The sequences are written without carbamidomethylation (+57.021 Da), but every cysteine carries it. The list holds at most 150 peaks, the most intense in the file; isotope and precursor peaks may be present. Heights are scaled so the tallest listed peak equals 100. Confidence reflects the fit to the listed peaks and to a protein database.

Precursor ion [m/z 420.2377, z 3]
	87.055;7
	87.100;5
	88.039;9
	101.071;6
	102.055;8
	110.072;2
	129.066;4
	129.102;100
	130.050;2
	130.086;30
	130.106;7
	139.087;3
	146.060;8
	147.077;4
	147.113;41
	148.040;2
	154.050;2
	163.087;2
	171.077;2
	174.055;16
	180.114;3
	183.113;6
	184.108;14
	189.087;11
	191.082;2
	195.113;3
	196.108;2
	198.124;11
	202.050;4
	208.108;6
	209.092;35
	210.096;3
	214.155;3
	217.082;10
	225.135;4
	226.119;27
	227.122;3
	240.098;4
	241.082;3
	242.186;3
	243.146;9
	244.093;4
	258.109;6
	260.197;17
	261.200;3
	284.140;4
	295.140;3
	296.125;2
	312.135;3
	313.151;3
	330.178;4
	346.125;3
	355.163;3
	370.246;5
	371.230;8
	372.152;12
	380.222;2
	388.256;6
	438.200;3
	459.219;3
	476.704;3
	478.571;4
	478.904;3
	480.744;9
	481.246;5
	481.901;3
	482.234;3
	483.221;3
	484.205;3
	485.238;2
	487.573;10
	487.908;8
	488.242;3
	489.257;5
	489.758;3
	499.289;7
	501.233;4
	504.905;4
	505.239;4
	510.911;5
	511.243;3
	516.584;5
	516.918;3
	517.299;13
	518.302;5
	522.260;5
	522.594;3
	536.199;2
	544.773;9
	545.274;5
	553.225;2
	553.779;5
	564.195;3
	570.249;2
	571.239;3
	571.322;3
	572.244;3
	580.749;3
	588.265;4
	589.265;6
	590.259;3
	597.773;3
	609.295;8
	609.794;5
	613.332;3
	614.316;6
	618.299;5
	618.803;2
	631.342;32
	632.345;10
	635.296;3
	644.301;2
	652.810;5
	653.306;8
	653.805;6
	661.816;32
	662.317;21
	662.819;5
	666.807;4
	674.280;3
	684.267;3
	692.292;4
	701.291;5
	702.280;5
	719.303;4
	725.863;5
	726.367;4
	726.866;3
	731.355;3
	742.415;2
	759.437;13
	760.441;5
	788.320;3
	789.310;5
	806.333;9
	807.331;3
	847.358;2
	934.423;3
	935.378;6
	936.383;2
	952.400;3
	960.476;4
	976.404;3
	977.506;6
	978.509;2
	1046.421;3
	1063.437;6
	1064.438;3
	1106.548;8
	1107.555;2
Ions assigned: 147.113 y1 | 260.197 y2 | 388.256 y3 | 517.299 y4 | 759.437 y6 | 380.222 y6^2 | 614.316 b6 | 742.415 b7 | 129.102 y1-18 | 130.086 y1-17 | 242.186 y2-18 | 370.246 y3-18 | 371.230 y3-17 | 499.289 y4-18 | 87.055 imm(N) | 101.071 imm(Q) | 102.055 imm(E) | 130.106 y1-18 13C | 261.200 y2 13C | 518.302 y4 13C | 760.441 y6 13C
Proposed peptide: IIN(deam)TGNKEQIK
Reliability: 0.95
Formula: C54H95N15O19
Precursor mass error: -1.3 ppm
Share of listed intensity explained: 29%
Bond coverage: 6 of 10
Observed mass: 1257.691 Da
Order not fixed by the main ion series: I1-G5

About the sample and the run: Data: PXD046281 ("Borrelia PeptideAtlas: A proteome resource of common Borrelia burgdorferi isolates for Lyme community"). Sample origin: Borreliella burgdorferi. The sample: run type: fraction series; strain: B31-5A4; extract: total proteome, high pH reversed-phase fractionation; fraction: fraction 11.